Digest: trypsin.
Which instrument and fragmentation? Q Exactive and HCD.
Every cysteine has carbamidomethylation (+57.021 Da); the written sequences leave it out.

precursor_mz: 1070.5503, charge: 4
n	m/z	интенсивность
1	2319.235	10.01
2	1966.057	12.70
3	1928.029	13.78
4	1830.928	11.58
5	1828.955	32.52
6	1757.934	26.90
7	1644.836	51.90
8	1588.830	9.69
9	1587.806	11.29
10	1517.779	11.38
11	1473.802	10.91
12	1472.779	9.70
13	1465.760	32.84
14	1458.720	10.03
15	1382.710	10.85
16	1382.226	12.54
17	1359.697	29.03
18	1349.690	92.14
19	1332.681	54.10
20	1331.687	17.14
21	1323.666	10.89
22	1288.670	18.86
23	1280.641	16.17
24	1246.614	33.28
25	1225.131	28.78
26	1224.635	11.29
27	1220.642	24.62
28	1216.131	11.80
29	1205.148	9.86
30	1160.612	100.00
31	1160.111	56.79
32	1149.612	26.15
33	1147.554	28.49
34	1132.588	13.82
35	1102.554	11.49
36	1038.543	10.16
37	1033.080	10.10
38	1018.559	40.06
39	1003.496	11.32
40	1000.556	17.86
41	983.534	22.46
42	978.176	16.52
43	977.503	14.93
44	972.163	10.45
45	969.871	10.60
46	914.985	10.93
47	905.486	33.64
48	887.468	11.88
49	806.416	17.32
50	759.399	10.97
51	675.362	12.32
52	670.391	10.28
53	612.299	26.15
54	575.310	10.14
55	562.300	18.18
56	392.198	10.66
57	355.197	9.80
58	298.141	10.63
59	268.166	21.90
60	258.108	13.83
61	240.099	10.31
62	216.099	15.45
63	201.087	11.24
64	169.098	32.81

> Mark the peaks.
y9+ at 1147.554, y10+ at 1246.614, y11+ at 1359.697, y12+ at 1472.779, y13+ at 1587.806, y14+ at 1644.836, y15+ at 1757.934, y16+ at 1828.955, y16++ at 914.985, y17+ at 1928.029, y20+ at 2319.235, y20++ at 1160.111, y21++ at 1224.635, y22++ at 1288.670, y26++ at 1465.760, y26+++ at 977.503, b2+ at 258.108, b8+ at 806.416, b9+ at 905.486, b10+ at 1018.559, b11+ at 1149.612, b11++ at 575.310, b12+ at 1220.642, b13+ at 1349.690, b15+ at 1517.779, b15++ at 759.399, y21-NH3++ at 1216.131, y23-NH3++ at 1323.666, b2-H2O+ at 240.099, b9-H2O+ at 887.468, b10-H2O+ at 1000.556, b11-NH3+ at 1132.588, b13-H2O+ at 1331.687, b13-NH3+ at 1332.681, int(PA) at 169.098, int(AE) at 201.087, int(SQ) at 216.099, int(PAV) at 268.166, int(AEP) at 298.141, int(PAVS) at 355.197, int(PFF) at 392.198, int(PFFVA) at 562.300, int(PAVSQE) at 612.299, y20++ isotope at 1160.612, y21++ isotope at 1225.131

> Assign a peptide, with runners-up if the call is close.
EQLGLGHAVLMAEPAVSQEPFFVALGDIIVENEEEELKK - almost certain

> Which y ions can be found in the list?
y9, y10, y11, y12, y13, y14, y15, y16, y17, y20, y21, y22 and y26.

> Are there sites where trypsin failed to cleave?
1 found, after K38.

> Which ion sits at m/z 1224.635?
Ion: y21++. m/z: 1224.635. Corresponds to the last 21 residues (EPFFVALGDIIVENEEEELKK), charge 2+.

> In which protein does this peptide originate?
UTP--glucose-1-phosphate uridylyltransferase (galF, O67602), residues 106 to 144.